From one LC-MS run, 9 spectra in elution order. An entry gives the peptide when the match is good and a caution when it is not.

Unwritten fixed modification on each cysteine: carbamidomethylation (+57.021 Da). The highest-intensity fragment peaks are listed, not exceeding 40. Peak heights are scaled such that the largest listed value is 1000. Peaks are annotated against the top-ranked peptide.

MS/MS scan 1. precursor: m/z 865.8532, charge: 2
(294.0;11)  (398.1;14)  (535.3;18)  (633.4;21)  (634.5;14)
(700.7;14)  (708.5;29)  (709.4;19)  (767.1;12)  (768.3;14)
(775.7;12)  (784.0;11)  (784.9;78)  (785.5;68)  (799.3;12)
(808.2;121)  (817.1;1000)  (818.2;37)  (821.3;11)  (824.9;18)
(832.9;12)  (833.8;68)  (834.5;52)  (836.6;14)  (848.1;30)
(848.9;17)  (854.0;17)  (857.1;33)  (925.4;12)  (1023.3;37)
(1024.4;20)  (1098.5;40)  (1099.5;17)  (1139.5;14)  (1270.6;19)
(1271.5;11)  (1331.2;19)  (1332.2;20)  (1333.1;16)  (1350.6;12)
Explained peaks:
708.5 y7
1098.5 y11
633.4 b5
1023.3 b9
535.3 b5-H3PO4
925.4 b9-H3PO4
817.1 precursor-H3PO4 2+
857.1 precursor-H2O 2+
1024.4 b9 isotope
1099.5 y11 isotope
Best hit: RHS(ph)GDFGADAQGAM(ox)SK (90%)
Formula: C66H104N23O28PS; Order taken from the database: R1-D5, F6-D9, A10-K16

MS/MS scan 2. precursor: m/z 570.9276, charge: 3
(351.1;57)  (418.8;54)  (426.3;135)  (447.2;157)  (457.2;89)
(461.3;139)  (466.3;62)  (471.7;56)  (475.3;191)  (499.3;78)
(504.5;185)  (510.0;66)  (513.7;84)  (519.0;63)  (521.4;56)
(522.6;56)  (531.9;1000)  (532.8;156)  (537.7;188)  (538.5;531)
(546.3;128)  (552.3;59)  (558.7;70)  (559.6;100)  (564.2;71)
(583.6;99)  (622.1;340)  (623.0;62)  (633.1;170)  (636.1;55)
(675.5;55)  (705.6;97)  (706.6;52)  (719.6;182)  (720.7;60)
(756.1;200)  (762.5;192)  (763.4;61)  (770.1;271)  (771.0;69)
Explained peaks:
447.2 y4
546.3 y5
675.5 y6
762.5 y7
418.8 b7 2+
475.3 b8 2+
519.0 b9 2+
583.6 b10 2+
633.1 b11 2+
538.5 precursor-H3PO4 3+
763.4 y7 isotope
Best hit: KTGS(ph)HNMLSEVANSR (55%); alternatively KT(ph)GSHNMLSEVANSR (40%)
The doubt is over which residue is modified.

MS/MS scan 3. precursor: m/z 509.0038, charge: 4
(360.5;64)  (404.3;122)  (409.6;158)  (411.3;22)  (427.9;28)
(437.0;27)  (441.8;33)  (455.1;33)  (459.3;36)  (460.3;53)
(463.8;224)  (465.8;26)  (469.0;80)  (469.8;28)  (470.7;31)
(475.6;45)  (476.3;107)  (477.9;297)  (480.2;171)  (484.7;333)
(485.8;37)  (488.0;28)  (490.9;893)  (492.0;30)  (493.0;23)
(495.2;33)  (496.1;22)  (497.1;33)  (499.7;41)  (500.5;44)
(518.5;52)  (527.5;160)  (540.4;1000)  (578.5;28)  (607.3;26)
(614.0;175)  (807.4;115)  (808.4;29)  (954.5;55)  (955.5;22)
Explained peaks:
490.9 y8 2+
540.4 y9 2+
614.0 y10 2+
409.6 y10 3+
578.5 b5
807.4 b7
404.3 b7 2+
954.5 b8
477.9 b8 2+
527.5 b9 2+
441.8 y8-H3PO4 2+
469.0 b8-H2O 2+
484.7 precursor-H3PO4 4+
808.4 b7 isotope
955.5 b8 isotope
Best hit: LHVVENDFVGRQS(ph)PVTR (80%); alternatively LHVVENDFVGRQSPVT(ph)R (10%)
The doubt is over which residue is modified.

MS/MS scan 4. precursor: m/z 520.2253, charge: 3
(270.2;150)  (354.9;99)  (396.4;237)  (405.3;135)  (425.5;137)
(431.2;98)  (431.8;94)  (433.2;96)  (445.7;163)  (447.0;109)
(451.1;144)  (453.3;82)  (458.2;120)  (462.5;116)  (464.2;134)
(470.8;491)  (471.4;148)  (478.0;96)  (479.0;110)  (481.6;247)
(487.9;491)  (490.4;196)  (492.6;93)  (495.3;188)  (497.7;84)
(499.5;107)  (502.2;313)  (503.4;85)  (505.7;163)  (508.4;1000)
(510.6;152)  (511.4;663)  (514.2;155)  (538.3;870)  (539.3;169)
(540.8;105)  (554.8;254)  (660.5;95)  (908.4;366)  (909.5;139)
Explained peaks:
451.1 y3
538.3 y4
354.9 y6 2+
405.3 y7 2+
908.4 b8
511.4 b9 2+
554.8 b10 2+
433.2 y3-H2O
502.2 b9-H2O 2+
505.7 b10-H3PO4 2+
462.5 b9-H3PO4 2+ or y8 2+
487.9 precursor-H3PO4 3+
539.3 y4 isotope
909.5 b8 isotope
Best hit: APS(ph)WIDTGLSEM(ox)R (80%); alternatively APSWIDT(ph)GLSEM(ox)R (20%)
The doubt is over which residue is modified.

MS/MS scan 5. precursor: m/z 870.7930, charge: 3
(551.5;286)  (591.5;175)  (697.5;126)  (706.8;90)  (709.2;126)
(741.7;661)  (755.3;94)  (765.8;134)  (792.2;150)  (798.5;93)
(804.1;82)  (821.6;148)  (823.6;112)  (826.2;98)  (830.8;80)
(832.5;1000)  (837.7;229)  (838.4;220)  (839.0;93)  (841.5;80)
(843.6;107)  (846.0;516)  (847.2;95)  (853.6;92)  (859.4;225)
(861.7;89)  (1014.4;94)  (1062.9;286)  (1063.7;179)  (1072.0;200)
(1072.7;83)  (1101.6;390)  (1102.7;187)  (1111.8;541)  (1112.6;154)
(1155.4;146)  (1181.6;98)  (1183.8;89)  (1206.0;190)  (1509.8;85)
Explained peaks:
1101.6 y11
551.5 y11 2+
741.7 y15 2+
1072.0 y22 2+
1155.4 y23 2+
1206.0 y24 2+
859.4 b8
1509.8 b15
804.1 b16 2+
706.8 b15-H3PO4 2+
823.6 b17-H2O 2+
1183.8 b25-H3PO4 2+
755.3 b16-H3PO4 2+ or b15 2+
832.5 b17 2+ or b9-H3PO4
1062.9 b22 2+ or y22-H2O 2+
838.4 precursor-H3PO4 3+
1102.7 y11 isotope
Best hit: AETS(ph)PPPVAAKPVALPGSQGTSLNLK (85%); alternatively AET(ph)SPPPVAAKPVALPGSQGTSLNLK (5%)
The doubt is over which residue is modified.
Formula: C112H189N30O39P; Order taken from the database: A1-E2, P5-V8, A9-K11, P12-L15, G17-K26

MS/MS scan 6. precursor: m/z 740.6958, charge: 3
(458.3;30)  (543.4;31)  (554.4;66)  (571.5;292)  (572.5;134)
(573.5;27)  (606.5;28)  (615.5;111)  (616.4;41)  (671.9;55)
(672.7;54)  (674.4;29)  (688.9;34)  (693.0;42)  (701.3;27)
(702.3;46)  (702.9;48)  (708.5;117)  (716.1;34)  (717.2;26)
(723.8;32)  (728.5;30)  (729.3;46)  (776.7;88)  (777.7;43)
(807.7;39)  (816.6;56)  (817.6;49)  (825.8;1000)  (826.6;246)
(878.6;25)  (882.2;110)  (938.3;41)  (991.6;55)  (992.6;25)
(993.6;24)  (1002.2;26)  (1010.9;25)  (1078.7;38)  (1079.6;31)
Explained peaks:
615.5 y11 2+
825.8 y15 2+
882.2 y16 2+
458.3 b4
571.5 b5
878.6 b8
991.6 b9
1078.7 b10
554.4 b5-NH3
776.7 y15-H3PO4 2+ or y14 2+
572.5 b5 isotope
992.6 b9 isotope
1079.6 b10 isotope
Best hit: AEEQLPPLLSPPS(ph)PSTPHSR (30%); alternatively AEEQLPPLLSPPSPST(ph)PHSR (20%); alternatively AEEQLPPLLSPPSPSTPHS(ph)R (15%); alternatively AEEQLPPLLS(ph)PPSPSTPHSR (10%)
The doubt is over which residue is modified.

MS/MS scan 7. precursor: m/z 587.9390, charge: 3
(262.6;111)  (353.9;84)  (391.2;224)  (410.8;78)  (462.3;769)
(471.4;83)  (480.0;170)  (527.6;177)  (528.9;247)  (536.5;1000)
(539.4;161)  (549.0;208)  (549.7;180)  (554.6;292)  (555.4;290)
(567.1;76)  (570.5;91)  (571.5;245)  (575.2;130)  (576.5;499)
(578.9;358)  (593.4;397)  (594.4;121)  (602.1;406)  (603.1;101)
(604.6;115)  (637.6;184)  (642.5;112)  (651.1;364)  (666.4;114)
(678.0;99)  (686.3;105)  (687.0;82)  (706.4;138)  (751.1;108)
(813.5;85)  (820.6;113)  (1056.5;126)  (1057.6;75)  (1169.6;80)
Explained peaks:
391.2 y3
462.3 y4
593.4 y5
706.4 y6
353.9 y6 2+
820.6 y7
410.8 y7 2+
549.0 y9 2+
666.4 b5
813.5 b6
1056.5 b8
528.9 b8 2+
1169.6 b9
651.1 b10 2+
686.3 b11 2+
751.1 b12 2+
575.2 y5-H2O
480.0 b8-H3PO4 2+
536.5 b9-H3PO4 2+
576.5 b9-H2O 2+
602.1 b10-H3PO4 2+
637.6 b11-H3PO4 2+
594.4 y5 isotope
1057.6 b8 isotope
Best hit: RLS(ph)TQFENLMAESR (75%); alternatively RLST(ph)QFENLMAESR (20%)
The doubt is over which residue is modified.

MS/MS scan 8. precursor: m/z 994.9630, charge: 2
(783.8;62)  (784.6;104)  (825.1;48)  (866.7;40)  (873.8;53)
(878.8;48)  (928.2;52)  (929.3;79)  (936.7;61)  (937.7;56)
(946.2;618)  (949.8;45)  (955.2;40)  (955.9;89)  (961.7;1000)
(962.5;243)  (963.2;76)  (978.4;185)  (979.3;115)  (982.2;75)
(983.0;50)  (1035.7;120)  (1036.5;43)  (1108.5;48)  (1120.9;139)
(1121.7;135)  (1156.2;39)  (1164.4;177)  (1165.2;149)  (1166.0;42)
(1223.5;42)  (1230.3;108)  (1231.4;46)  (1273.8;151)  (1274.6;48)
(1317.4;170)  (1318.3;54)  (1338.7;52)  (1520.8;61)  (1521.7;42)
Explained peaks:
1108.5 y9
1223.5 y10
1338.7 y11
978.4 y8-NH3
1520.8 y13-H3PO4
825.1 y14-H3PO4 2+
946.2 precursor-H3PO4 2+
979.3 y8-NH3 isotope
1521.7 y13-H3PO4 isotope
Best hit: LEKS(ph)IDDLEDELYAQK (90%)
Formula: C83H134N19O35P; Order taken from the database: L1-I5, L8-K16

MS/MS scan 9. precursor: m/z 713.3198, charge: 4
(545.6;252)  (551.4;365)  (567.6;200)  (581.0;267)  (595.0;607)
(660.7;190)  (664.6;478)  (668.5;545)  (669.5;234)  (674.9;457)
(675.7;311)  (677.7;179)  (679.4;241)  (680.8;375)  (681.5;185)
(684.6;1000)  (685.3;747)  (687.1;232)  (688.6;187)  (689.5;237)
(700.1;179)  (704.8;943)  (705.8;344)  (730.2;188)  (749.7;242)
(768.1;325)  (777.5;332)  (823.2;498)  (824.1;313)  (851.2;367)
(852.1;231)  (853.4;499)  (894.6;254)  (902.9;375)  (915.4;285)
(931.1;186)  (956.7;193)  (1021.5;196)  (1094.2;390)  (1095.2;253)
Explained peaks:
551.4 y4
664.6 y5
1021.5 y8
595.0 b10 2+
668.5 b11 2+
777.5 b13 2+
851.2 b14 2+
915.4 b15 2+
687.1 b17 3+
1094.2 b18 2+
853.4 b21 3+
545.6 b9 2+ or b10-H3PO4 2+
Best hit: KRIEGGS(ph)S(ph)NVFSMFEQTQIQEFK (65%); alternatively KRIEGGSS(ph)NVFS(ph)MFEQTQIQEFK (10%); alternatively KRIEGGS(ph)SNVFS(ph)MFEQTQIQEFK (10%)
The doubt is over which residue is modified.

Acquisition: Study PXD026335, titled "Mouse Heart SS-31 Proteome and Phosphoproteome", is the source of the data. Taxonomy: Mus musculus. Conditions of this sample: material: heart; extract: phosphopeptide enrichment (Fe-IMAC); method: LTQ Orbitrap Velos, CID ion trap MS/MS. Proteolysis was carried out with trypsin. Fragmentation type: CID. Fragment masses are of low resolution, good to about 0.5 m/z.